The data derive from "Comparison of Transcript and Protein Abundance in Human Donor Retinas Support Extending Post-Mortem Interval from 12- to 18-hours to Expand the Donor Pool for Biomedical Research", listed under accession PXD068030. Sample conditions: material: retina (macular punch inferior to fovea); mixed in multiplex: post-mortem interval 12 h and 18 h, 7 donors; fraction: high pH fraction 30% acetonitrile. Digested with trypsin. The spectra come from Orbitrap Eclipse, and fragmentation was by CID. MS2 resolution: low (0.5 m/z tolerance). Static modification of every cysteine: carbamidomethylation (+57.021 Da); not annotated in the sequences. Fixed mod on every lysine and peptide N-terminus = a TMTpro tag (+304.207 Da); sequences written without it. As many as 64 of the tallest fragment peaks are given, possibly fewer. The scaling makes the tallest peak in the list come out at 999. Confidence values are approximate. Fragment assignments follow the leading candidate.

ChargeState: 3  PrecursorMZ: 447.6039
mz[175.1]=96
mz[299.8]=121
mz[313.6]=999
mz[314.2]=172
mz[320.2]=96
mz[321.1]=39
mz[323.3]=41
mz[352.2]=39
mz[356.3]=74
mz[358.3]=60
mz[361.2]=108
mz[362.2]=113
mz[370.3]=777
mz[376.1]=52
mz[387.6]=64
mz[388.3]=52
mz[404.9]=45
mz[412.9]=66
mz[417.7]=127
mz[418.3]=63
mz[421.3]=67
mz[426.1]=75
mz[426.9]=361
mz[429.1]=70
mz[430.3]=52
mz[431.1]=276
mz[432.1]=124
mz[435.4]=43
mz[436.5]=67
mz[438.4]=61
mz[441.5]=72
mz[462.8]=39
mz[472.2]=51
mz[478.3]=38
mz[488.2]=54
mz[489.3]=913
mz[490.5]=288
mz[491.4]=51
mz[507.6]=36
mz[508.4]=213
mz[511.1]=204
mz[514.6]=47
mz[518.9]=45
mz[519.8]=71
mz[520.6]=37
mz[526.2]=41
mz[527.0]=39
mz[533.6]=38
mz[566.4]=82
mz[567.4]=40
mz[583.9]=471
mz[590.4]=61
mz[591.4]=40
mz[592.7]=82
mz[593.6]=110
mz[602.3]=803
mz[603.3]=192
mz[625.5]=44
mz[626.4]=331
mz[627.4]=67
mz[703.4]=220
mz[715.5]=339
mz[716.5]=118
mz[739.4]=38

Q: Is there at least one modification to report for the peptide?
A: None.

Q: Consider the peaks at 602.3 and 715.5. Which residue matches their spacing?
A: The residue mass of leucine or isoleucine (L/I) is 113.1, which matches the gap of 113.2.

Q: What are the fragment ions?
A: y1 +R at 175.1 | y3 +AD at 361.2 | y5 +LQ at 602.3 | y6 +L at 715.5 | y6²⁺ at 358.3 | b1 +L at 418.3 | b3 +AH at 626.4 | b3²⁺ at 313.6 | b4 +L at 739.4 | b4²⁺ at 370.3 | b8²⁺ at 583.9 | y7-H2O²⁺ or b5-H2O²⁺ at 417.7 | y7²⁺ or b5²⁺ at 426.9 | b2 or y4 at 489.3 | y5 13C at 603.3 | b3 13C at 627.4 | y6 13C at 716.5

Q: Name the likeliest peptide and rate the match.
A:
  LAHLLQADR (99%)